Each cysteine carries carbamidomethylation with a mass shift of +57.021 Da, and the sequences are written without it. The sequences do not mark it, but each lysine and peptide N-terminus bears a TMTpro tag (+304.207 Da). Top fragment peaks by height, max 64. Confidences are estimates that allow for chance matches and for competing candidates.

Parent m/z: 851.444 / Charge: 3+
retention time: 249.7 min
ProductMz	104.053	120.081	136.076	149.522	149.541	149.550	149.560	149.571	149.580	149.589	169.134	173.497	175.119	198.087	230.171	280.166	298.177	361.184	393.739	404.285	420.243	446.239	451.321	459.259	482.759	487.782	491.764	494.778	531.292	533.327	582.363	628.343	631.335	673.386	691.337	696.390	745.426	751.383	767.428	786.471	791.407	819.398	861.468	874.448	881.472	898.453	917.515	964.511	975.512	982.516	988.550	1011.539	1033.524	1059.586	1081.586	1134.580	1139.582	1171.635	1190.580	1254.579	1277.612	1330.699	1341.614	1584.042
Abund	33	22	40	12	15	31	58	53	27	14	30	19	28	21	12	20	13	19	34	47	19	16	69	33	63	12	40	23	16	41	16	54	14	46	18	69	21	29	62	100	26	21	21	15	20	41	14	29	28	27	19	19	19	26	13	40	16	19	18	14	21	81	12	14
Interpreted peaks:
104.053,immonium M
136.076,immonium Y
175.119,y_1
280.166,PVT-H2O internal
298.177,PVT internal
404.285,b_1
446.239,y_4
673.386,b_4
691.337,y_7
786.471,b_5
819.398,y_8
917.515,b_6
988.550,b_7
1033.524,y_10
1059.586,b_8
1134.580,y_11
1330.699,y_13
Proposed sequence: VPDGIMAAYPVTTLQSSASPSR
Confidence: very likely, 90%
Calculated mass: 2551.3277 Da; Measured neutral mass: 2551.310 Da

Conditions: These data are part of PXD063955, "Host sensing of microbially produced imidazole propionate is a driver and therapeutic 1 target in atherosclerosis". Organism(s): Mus musculus. Digest: trypsin. Spectra were recorded on Orbitrap Fusion using HCD fragmentation.